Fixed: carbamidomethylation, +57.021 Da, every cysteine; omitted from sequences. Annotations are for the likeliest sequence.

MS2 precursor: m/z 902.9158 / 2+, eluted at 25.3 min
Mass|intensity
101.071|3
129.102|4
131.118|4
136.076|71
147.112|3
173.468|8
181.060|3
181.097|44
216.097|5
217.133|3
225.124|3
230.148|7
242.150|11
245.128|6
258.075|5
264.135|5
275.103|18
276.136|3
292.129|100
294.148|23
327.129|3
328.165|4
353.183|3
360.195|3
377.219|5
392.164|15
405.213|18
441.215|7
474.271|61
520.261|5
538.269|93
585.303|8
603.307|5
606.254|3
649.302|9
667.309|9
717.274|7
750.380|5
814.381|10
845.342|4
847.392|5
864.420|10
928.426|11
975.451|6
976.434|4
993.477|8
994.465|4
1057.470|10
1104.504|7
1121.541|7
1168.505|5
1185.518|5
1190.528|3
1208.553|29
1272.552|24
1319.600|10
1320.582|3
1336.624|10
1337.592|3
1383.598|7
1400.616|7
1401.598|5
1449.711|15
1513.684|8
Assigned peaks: 147.112 y1 +K, 294.148 y2 +M(ox), 441.215 y3 +F, 538.269 y4 +P, 667.309 y5 +E, 814.381 y6 +F, 928.426 y7 +N, 1057.470 y8 +E, 1185.518 y9 +Q, 1272.552 y10 +S, 1400.616 y11 +Q, 1513.684 y12 +L, 292.129 b2 +YQ, 405.213 b3 +L, 129.102 y1-18, 230.148 y2-64, 276.136 y2-18, 474.271 y4-64, 520.261 y4-18, 649.302 y5-18, 750.380 y6-64, 864.420 y7-64, 1168.505 y9-17, 1208.553 y10-64, 1383.598 y11-17, 275.103 b2-17, 264.135 a2, 377.219 a3, 216.097 QS internal, 217.133 PF-28 internal, 242.150 QL internal, 245.128 PF internal, 392.164 PFM(ox) internal, 101.071 imm. Q, 136.076 imm. Y
Proposed peptide: YQLQSQENFEPFM(ox)K
Match confidence: firm, 99%
Chemical formula: C81H117N19O26S; Precursor mass error: +1.8 ppm; Intensity explained: 76%; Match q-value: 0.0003; Protein match: Fatty acid-binding protein, liver (Fabp1, P12710); Location: 7-20

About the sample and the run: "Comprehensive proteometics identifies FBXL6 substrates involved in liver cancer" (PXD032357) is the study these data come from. Material from Mus musculus was analysed. The sample: material: liver tissue; health: normal tissue. Peptides were generated by digestion with trypsin. Mass spectrometer: Orbitrap Fusion. Fragmentation method: HCD.